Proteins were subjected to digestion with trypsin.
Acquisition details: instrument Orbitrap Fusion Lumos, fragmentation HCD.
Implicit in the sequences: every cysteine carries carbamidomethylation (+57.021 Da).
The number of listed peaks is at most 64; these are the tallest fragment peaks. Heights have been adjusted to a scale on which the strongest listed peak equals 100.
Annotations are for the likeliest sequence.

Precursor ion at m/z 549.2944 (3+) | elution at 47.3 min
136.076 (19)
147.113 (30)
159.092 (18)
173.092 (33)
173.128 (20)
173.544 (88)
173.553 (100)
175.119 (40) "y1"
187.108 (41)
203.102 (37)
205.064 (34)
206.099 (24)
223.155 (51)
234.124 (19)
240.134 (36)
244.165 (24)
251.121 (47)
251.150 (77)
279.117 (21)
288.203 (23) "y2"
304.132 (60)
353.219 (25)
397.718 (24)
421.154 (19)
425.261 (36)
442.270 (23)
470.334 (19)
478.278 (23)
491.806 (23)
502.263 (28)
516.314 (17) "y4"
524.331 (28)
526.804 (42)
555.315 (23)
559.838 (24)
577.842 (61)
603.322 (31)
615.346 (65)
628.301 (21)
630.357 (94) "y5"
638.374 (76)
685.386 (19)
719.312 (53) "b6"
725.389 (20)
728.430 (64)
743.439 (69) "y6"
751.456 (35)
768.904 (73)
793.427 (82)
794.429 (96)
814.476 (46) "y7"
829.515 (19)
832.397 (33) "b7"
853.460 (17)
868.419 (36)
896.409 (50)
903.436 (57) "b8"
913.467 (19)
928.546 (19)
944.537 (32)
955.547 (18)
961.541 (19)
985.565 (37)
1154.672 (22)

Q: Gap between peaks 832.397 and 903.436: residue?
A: Difference 71.039, in line with alanine (A) (residue mass 71.037).

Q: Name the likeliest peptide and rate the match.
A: VRESSCLALNDLLR [99%]

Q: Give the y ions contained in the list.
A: y1, y2, y4, y5, y6 and y7.

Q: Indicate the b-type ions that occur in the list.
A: b6, b7 and b8.

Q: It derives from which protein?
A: Proteasome adapter and scaffold protein ECM29 (Ecpas, Q6PDI5), residues 1173 to 1186.